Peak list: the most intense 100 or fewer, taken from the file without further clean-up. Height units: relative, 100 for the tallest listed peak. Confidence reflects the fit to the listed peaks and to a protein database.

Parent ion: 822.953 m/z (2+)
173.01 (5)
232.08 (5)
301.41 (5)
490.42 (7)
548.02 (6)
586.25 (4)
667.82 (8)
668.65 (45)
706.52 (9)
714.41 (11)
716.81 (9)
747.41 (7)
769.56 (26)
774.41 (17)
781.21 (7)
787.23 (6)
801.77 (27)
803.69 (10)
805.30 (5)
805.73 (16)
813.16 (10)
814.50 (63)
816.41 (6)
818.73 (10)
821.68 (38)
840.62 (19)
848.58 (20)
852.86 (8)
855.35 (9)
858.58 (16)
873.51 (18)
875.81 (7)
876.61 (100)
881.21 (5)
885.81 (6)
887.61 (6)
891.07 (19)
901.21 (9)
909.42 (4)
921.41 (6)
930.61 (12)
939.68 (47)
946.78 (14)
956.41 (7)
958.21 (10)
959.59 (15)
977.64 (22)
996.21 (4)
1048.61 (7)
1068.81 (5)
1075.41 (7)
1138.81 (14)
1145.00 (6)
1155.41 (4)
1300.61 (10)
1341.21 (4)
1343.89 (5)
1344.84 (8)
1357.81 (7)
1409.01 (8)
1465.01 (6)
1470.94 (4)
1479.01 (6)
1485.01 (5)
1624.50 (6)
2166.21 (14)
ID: ALQTEYVATPLGIIR - very high
Formula: C75H125N19O22 | Matched intensity: 40% | Protein: Amino acid ABC transporter, substrate-binding protein (dnl_54780, A0A975GIZ1) | Protein positions: 339-353 | Measured neutral mass: 1643.891 Da | Residues the ladder does not order: A1-Y6, P10-I13
Annotation: 668.65 -> y6, 706.52 -> b6, 769.56 -> y7, 805.73 -> b7, 840.62 -> y8, 848.58 -> a8, 858.58 -> b8-H2O, 876.61 -> b8, 939.68 -> y9, 959.59 -> b9-H2O, 977.64 -> b9, 1357.81 -> b13, 1470.94 -> b14

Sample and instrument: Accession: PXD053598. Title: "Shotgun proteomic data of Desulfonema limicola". Source organism: Desulfonema limicola str. Jadebusen. Conditions of this sample: strain: Jadebusen; material: cells; extract: whole-cell urea/thiourea lysate, tryptic in-solution digest (shotgun). Peptides were produced with trypsin as the protease. The data come from Bruker Daltonics amaZon series. Fragment m/z values are accurate only to about 0.5.